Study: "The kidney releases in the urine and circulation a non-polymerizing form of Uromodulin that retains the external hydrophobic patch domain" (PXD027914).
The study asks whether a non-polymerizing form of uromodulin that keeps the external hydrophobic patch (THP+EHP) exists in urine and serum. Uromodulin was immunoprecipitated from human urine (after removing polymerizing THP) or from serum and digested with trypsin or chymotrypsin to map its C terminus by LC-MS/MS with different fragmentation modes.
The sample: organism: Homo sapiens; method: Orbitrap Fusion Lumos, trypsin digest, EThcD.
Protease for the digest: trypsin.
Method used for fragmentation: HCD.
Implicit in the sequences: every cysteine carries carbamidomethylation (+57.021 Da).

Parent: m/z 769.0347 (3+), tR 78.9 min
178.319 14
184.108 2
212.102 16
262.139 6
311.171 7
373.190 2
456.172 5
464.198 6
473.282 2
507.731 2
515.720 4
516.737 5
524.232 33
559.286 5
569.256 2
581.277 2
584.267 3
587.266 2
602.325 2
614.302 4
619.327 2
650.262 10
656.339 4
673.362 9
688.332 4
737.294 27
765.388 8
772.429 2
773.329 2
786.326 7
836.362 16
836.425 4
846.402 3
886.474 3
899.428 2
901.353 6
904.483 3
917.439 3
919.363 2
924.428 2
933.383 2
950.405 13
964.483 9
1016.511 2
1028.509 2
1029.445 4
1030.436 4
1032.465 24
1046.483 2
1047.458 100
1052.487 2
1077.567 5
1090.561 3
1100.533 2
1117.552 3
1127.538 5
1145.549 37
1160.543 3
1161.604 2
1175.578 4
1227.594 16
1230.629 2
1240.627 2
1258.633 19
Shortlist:
#1 MKAEVEGTADLIPNVSGESDDK	secure, 99%
Modified residues: none; Chemical formula: C95H157N25O39S; Precursor mass error: +1.4 ppm; Share of listed intensity explained: 72%; Bond coverage: 13 of 21; Precursor neutral mass: 2304.082 Da; Residues the ladder does not order: M1-V5, G7-T8, G17-E18, S19-D20, D21-K22
What each peak is:
184.108 int(PN-CO)
212.102 int(PN)
262.139 y2
311.171 int(PNV)
464.198 y4
507.731 b10-H2O(2+)
515.720 y10-NH3(2+)
516.737 b10(2+)
524.232 y10(2+)
559.286 b5
584.267 int(PNVSGE)
650.262 y6
688.332 b6
737.294 y7
836.362 y8
846.402 b8
899.428 b9-H2O
917.439 b9
933.383 y9-NH3
950.405 y9
1029.445 y10-H2O
1030.436 y10-NH3
1032.465 b10
1047.458 y10
1117.552 a11
1127.538 b11-H2O
1145.549 b11
1160.543 y11
1240.627 b12-H2O
1258.633 b12